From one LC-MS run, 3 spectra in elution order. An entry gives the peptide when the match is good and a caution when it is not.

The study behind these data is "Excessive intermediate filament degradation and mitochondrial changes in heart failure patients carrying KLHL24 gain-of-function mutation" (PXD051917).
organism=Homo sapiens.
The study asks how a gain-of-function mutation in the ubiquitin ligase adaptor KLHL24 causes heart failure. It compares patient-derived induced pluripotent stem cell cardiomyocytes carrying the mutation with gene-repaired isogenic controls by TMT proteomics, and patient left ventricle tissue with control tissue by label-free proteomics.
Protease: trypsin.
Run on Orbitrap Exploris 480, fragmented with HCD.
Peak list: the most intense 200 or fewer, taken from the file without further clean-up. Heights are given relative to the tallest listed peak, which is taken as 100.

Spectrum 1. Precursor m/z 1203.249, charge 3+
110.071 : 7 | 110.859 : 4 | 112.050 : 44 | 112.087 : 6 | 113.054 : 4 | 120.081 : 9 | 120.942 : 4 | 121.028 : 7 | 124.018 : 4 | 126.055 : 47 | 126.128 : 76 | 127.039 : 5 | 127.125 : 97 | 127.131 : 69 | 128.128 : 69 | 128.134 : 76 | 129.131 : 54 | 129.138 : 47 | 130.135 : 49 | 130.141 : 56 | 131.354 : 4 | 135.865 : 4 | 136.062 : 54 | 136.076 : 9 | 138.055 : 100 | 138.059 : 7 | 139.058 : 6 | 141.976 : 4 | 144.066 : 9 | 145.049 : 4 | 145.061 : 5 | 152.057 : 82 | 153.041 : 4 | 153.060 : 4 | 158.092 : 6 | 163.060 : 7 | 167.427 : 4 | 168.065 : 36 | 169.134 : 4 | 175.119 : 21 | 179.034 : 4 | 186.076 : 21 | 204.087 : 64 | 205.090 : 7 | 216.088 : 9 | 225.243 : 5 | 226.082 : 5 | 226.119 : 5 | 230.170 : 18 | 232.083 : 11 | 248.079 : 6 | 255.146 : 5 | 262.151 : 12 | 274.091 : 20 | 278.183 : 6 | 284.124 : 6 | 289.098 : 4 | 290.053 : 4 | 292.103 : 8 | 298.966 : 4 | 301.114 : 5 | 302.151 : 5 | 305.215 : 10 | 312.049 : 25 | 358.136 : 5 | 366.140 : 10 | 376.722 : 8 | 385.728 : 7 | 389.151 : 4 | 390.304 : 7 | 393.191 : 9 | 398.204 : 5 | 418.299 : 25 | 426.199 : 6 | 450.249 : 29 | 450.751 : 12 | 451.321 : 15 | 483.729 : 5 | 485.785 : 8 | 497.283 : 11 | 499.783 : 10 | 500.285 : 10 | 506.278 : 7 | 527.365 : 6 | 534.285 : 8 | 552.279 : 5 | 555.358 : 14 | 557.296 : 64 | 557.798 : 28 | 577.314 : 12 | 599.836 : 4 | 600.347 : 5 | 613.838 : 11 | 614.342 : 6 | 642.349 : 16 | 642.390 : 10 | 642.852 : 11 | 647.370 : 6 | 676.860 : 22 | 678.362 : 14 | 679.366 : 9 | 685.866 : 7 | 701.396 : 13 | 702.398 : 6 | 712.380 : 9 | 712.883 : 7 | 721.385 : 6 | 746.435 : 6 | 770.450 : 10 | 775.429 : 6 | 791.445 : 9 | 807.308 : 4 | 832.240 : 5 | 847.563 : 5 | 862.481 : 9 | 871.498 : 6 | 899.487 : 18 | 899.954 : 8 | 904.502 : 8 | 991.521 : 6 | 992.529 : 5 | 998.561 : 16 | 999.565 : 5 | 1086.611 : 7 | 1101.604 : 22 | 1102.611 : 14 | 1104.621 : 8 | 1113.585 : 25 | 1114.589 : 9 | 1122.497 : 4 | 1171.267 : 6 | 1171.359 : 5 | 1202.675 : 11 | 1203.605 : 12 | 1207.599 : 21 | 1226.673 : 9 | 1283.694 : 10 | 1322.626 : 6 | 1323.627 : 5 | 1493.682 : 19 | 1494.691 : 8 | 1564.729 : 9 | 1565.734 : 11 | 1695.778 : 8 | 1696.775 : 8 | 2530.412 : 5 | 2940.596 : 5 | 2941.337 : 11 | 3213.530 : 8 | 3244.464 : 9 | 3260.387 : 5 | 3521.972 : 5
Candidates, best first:
#1 [TMTpro]-LHSQEVDLGSAQGDGLMAGNDSEEALTALMSR isolated at M+1 (99%)
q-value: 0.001
Labelled peaks: 127.125: reporter ion, 128.134: reporter ion, 126.128: reporter ion, 128.128: reporter ion, 127.131: reporter ion, 557.296: b(7) 2+, 130.141: reporter ion, 129.131: reporter ion, 130.135: reporter ion, 129.138: reporter ion, 450.249: b(5) 2+, 557.798: b(7) 2+ iso1, 418.299: b(1), 1113.585: b(7), 676.860: b(10)-H2O 2+, 175.119: y(1), 1207.599: y(11), 1493.682: y(14), 899.487: b(5), 642.349: b(9) 2+, 998.561: b(6), 555.358: b(2), 678.362: y(6), 262.151: y(2), 450.751: b(5) 2+ iso1, 577.314: y(5), 613.838: b(8) 2+, 1565.734: y(15) iso1, 642.852: b(9) 2+ iso1, 499.783: b(6) 2+, 1283.694: b(9), 305.215: cleaved tag, 770.450: b(4), 500.285: b(6) 2+ iso1, 642.390: b(3), 1114.589: b(7) iso1, 1564.729: y(15), 1226.673: b(8), 712.380: b(11)-H2O 2+, 791.445: y(7), 393.191: y(3), 862.481: y(8), 679.366: y(6) iso1, 899.954: b(15) 2+, 1494.691: y(14) iso1, 1696.775: y(16) iso1, 1695.778: y(16), 376.722: b(4)-H2O 2+, 110.071: Imm-H, 390.304: a(1), 685.866: b(10) 2+, 712.883: b(11)-H2O 2+ iso1, 506.278: y(4), 385.728: b(4) 2+, 614.342: b(8) 2+ iso1, 1322.626: y(12), 527.365: a(2), 991.521: y(9), 871.498: a(5), 278.183: b(2) 2+, 721.385: b(11) 2+, 158.092: y(1)-NH3, 112.087: Imm-R-NH3, 992.529: y(9) iso1, 302.151: int(GLM), 1323.627: y(12) iso1, 999.565: b(6) iso1, 358.136: int(QGDG), 301.114: int(QGD), 552.279: y(10)-NH3 2+

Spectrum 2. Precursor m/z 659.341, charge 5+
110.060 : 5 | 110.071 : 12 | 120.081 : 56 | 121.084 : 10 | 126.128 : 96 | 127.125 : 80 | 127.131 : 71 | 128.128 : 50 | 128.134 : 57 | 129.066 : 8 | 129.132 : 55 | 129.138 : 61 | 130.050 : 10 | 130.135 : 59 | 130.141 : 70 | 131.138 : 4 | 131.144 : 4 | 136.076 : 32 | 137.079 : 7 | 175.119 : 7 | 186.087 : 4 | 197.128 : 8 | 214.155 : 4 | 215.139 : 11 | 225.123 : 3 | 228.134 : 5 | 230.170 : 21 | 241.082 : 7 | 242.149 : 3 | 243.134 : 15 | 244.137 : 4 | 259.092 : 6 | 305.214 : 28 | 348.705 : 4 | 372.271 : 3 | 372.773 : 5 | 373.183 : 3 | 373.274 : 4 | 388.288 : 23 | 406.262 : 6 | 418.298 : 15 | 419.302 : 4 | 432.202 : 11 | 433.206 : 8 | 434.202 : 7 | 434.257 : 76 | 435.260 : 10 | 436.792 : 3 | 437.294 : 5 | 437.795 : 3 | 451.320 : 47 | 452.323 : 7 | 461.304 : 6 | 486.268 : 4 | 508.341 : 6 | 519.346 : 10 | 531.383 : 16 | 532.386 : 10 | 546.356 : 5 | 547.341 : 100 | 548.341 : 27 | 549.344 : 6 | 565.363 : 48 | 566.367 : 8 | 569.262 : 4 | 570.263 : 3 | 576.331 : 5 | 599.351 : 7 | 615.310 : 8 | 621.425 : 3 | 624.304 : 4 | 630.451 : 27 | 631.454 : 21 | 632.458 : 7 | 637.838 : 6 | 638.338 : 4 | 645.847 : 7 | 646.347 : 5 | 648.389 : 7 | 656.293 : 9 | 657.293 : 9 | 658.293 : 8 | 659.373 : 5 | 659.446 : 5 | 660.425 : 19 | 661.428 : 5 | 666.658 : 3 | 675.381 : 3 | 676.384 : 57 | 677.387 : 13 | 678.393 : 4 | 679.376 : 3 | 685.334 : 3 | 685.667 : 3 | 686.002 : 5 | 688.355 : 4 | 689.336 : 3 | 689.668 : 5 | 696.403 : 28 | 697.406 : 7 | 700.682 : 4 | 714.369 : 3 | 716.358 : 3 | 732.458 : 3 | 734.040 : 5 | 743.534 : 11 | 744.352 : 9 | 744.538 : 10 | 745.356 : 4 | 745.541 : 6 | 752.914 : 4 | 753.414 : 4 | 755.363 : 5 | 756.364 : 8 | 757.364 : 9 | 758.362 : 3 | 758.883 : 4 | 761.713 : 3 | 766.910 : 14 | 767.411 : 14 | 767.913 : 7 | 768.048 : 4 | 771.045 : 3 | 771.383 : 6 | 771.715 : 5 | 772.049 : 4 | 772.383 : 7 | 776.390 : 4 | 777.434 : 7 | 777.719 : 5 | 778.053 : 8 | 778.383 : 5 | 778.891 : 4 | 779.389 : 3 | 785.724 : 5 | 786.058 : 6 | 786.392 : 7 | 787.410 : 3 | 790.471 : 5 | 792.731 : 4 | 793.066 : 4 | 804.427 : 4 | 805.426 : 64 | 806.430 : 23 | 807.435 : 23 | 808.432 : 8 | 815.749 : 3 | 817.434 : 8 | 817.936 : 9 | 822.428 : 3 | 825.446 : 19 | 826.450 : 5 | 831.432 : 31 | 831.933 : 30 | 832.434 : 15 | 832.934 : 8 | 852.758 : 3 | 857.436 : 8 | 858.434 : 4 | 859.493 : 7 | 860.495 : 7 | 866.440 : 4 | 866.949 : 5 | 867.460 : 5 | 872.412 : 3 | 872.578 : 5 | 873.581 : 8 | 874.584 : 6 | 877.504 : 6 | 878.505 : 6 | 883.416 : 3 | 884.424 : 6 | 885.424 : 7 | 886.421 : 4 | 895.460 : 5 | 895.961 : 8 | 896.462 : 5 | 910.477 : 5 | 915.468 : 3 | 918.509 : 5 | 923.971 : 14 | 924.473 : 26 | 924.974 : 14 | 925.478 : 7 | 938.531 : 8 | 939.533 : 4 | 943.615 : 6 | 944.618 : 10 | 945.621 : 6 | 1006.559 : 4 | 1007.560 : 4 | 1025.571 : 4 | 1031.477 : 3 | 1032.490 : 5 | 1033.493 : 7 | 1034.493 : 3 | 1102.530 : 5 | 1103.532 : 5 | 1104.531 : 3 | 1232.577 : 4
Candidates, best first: unknown

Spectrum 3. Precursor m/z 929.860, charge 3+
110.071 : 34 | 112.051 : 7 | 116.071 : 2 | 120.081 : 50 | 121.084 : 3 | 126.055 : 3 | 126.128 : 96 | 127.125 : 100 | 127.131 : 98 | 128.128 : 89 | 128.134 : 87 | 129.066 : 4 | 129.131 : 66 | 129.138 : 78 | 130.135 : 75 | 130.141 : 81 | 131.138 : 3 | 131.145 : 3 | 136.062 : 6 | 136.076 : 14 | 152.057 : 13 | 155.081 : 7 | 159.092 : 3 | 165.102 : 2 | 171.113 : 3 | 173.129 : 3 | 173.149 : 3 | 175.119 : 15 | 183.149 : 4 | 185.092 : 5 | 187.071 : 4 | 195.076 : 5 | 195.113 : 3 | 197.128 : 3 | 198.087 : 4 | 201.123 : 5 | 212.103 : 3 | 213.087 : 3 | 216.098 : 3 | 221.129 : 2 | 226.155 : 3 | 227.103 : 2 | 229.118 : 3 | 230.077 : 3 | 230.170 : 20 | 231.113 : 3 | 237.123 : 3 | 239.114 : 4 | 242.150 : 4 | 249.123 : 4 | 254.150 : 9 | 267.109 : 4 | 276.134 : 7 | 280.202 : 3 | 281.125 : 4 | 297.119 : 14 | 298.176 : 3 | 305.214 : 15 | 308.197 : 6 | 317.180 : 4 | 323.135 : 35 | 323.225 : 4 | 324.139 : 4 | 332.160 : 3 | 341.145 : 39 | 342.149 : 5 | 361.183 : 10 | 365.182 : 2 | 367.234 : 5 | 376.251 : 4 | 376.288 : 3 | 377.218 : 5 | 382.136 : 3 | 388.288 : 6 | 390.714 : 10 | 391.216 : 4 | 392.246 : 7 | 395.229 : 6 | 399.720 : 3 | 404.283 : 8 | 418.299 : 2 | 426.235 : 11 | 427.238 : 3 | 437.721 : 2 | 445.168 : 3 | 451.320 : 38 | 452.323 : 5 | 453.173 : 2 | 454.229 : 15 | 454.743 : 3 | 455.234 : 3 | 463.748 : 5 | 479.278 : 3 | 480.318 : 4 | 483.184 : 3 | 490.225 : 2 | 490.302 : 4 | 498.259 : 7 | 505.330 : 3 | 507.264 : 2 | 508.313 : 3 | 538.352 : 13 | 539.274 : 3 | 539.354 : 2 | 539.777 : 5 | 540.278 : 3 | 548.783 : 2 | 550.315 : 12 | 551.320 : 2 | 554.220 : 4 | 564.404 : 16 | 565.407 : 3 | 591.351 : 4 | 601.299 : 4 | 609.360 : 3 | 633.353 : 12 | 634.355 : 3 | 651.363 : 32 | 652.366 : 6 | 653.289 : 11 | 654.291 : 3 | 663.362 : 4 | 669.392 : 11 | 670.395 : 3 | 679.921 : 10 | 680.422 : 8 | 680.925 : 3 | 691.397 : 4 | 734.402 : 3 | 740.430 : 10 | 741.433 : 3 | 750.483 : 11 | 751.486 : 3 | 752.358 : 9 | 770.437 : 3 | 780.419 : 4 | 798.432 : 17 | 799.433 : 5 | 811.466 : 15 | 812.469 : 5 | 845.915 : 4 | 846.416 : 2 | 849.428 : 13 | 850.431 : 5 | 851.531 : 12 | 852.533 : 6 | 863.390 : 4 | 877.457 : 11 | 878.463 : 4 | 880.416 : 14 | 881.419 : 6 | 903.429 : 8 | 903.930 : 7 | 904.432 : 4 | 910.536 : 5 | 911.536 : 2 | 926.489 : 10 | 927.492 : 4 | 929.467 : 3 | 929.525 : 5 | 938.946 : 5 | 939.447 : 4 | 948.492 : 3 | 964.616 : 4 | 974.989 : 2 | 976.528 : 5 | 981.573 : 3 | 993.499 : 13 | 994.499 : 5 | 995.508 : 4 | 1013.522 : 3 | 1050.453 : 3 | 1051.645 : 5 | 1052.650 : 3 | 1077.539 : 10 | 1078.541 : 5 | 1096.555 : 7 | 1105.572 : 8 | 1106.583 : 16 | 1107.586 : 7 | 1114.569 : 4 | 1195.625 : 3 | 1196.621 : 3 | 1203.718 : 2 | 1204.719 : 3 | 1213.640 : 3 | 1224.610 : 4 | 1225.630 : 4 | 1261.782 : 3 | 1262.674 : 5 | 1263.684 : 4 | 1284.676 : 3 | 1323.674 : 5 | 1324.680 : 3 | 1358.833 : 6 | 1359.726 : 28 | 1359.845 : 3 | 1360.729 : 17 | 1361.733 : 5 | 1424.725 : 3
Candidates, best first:
#1 [TMTpro]-SSATFQSTVAGSPPISITWLK[TMTpro] isolated at M+1 (99%)
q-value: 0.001
Labelled peaks: 127.125: reporter ion, 127.131: reporter ion, 126.128: reporter ion, 128.128: reporter ion, 128.134: reporter ion, 130.141: reporter ion, 129.138: reporter ion, 130.135: reporter ion, 129.131: reporter ion, 120.081: Imm-F, 451.320: y(1), 651.363: b(4), 798.432: b(5), 564.404: y(2), 305.214: cleaved tag, 851.531: y(4), 633.353: b(4)-H2O, 550.315: b(3), 750.483: y(3), 679.921: y(9) 2+, 926.489: b(6), 680.422: y(9) 2+ iso1, 1096.555: b(8)-H2O, 392.246: b(1), 1358.833: y(9), 395.229: int(SPPI), 652.366: b(4) iso1, 308.197: int(PPI), 852.533: y(4) iso1, 1051.645: y(6), 367.234: y(3)-NH3 2+, 452.323: y(1) iso1, 799.433: b(5) iso1, 929.525: parent 3+, 198.087: int(AGS-H2O), 1114.569: b(8), 780.419: b(5)-H2O, 964.616: y(5), 927.492: b(6) iso1, 479.278: b(2), 1213.640: b(9), 1261.782: y(8), 159.092: Imm-W, 565.407: y(2) iso1, 1195.625: b(9)-H2O, 131.138: reporter ion, 770.437: a(5), 1052.650: y(6) iso1, 131.145: reporter ion, 216.098: int(AGS), 1284.676: b(10), 1013.522: b(7), 298.176: int(PIS), 121.084: Imm-F iso1, 1359.845: y(9) iso1, 1196.621: b(9)-H2O iso1, 680.925: y(9) 2+ iso2, 609.360: int(PPISIT), 508.313: int(PPISI), 751.486: y(3) iso1, 634.355: b(4)-H2O iso1, 551.320: b(3) iso1